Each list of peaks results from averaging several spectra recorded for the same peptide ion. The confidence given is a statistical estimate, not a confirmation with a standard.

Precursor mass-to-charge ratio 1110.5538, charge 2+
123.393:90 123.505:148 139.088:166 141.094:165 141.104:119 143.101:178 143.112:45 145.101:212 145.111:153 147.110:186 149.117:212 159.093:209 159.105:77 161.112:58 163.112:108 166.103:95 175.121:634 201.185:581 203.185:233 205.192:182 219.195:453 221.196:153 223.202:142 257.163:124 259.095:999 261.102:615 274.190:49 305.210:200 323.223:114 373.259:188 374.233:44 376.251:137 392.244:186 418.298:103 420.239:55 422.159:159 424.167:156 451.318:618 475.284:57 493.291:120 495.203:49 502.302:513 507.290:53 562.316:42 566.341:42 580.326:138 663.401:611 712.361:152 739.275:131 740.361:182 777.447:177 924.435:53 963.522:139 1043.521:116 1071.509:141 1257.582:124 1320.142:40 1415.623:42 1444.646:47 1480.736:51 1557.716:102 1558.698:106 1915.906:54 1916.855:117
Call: [iTRAQ8plex]-STSC[Carbamidomethyl]PSFWWNPDK[iTRAQ8plex]
Reliability: 99%
Theoretical neutral mass: 2219.0931 Da
Intensity explained: 30%
From protein: Succinate dehydrogenase iron-sulfur subunit (sdhB, P07014)
Protein's organism: Escherichia coli
Order not shown by the fragments: P5-S6
Peak annotations: 451.318 -> y1; 566.341 -> y2; 663.401 -> y3; 777.447 -> y4; 963.522 -> y5; 1480.736 -> y9; 392.244 -> b1; 493.291 -> b2; 580.326 -> b3; 740.361 -> b4; 924.435 -> b6; 1071.509 -> b7; 1257.582 -> b8; 1557.716 -> b10; 475.284 -> b2-H2O; 562.316 -> b3-H2O; 712.361 -> a4; 1043.521 -> a7; 159.093 -> imm(W); 305.210 -> cleaved tag; 1558.698 -> b10 iso1

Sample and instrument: This sample is of Escherichia coli origin. Fragmented by HCD.